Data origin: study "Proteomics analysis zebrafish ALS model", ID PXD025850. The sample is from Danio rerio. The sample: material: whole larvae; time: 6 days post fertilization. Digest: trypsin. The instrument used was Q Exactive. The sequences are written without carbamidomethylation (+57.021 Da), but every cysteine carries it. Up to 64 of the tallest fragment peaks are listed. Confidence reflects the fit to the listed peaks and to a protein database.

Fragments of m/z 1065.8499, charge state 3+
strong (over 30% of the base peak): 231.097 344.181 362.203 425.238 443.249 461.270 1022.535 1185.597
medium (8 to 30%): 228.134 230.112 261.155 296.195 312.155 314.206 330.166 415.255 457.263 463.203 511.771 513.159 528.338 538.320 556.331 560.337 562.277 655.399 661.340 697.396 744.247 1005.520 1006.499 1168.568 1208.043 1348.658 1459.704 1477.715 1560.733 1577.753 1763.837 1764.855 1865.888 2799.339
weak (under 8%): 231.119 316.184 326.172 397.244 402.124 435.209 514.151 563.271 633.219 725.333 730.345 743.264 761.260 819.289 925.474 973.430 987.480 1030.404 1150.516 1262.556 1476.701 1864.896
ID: LVTEIVQNGDDFTWTQYYPNNHVVTNK (almost certain, 99%)
Modifications: none; Molecular formula: C144H211N37O46; Intensity explained: 85%; Bonds covered: 17 of 26; Taxon: Danio rerio
Fragment assignments: 228.134 -> int. VQ, 230.112 -> int. TQ, 231.097 -> int. TE, 261.155 -> y2+, 296.195 -> b3-H2O+, 312.155 -> int. VTE-H2O, 314.206 -> b3+, 326.172 -> int. TEI-H2O, 330.166 -> int. VTE, 344.181 -> int. TEI, 362.203 -> y3+, 402.124 -> int. NGDD, 415.255 -> a4+, 425.238 -> b4-H2O+, 443.249 -> b4+, 461.270 -> y4+, 463.203 -> int. PNNH, 511.771 -> y9++, 528.338 -> a5+, 538.320 -> b5-H2O+, 556.331 -> b5+, 560.337 -> y5+, 655.399 -> b6+, 661.340 -> int. PNNHVV, 697.396 -> y6+, 730.345 -> y12-NH3++, 925.474 -> y8+, 1005.520 -> y9-NH3+, 1022.535 -> y9+, 1168.568 -> y10-NH3+, 1185.597 -> y10+, 1262.556 -> y21-NH3++, 1348.658 -> y11+, 1459.704 -> y12-NH3+, 1476.701 -> y12+, 1560.733 -> y13-NH3+, 1577.753 -> y13+, 1763.837 -> y14+, 1764.855 -> y14+ isotope, 1864.896 -> y15+, 1865.888 -> y15+ isotope